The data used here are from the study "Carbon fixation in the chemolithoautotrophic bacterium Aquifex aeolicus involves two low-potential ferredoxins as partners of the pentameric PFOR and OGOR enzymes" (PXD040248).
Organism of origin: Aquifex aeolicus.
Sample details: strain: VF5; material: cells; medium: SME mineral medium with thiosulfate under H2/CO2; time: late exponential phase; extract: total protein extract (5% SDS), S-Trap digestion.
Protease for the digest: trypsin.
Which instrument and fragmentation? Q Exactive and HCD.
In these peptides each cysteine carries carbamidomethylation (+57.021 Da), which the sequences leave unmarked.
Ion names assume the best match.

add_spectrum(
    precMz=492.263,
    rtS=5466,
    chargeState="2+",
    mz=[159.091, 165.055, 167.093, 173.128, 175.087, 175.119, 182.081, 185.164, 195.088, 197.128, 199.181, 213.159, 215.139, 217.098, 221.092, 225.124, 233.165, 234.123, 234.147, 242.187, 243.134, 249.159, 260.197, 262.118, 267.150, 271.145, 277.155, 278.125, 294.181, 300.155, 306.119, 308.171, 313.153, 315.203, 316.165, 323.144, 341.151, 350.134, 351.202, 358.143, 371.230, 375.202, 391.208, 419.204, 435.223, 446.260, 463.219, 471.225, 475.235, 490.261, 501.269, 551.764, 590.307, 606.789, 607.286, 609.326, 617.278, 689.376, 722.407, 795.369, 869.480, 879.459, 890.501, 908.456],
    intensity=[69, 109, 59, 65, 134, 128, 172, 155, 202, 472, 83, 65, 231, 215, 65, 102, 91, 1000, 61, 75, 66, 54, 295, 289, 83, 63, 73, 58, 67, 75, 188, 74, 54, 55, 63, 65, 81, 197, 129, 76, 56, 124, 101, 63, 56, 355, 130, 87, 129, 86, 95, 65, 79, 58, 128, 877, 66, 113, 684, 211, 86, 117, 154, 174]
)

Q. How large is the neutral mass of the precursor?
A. (m/z − 1.00728) × 2 = 982.511 Da.

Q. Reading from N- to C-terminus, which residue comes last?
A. Lysine [K].

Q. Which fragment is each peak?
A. 260.197: y2 +LK, 446.260: y4 +GE, 609.326: y5 +Y, 722.407: y6 +L, 869.480: y7 +F, 262.118: b2 +NF, 375.202: b3 +L, 242.187: y2-H2O, 371.230: y3-H2O, 234.123: a2, 300.155: int. GEL, 350.134: int. YGE, 463.219: int. LYGE

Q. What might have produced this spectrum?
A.
- NFLYGELK, probability 99%

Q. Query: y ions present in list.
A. y2, y4, y5, y6 and y7.

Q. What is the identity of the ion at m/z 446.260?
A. m/z 446.260 = y4; the last 4 residues (GELK), charge 1+.

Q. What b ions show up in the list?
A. b2 and b3.